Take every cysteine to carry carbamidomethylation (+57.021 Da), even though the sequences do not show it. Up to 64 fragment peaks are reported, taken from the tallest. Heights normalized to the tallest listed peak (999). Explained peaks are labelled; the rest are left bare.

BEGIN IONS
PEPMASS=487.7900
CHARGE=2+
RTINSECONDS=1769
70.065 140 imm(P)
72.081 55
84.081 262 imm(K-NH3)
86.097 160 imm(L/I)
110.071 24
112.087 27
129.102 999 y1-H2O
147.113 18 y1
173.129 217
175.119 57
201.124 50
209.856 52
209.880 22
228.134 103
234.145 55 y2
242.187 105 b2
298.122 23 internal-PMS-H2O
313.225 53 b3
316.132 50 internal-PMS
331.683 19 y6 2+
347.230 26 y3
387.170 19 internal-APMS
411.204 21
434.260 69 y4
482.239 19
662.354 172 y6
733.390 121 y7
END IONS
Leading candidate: LKAPMSLSK [firm, 99%]
Elemental formula: C43H79N11O12S | Precursor error: +2.5 ppm | Matched intensity: 78% | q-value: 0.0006 | Order not fixed by the main ion series: L1-K2, P4-M5

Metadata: Taxon: Toxoplasma gondii RH. Experimental condition: strain: RH; material: tachyzoites (purified from human foreskin fibroblasts); treatment: biotin 160 µM; time: 18 h; medium: D10 medium on human foreskin fibroblasts; extract: streptavidin pull-down of biotinylated proteins, on-bead trypsin digest. The digestion used trypsin. The spectra were recorded on Q Exactive.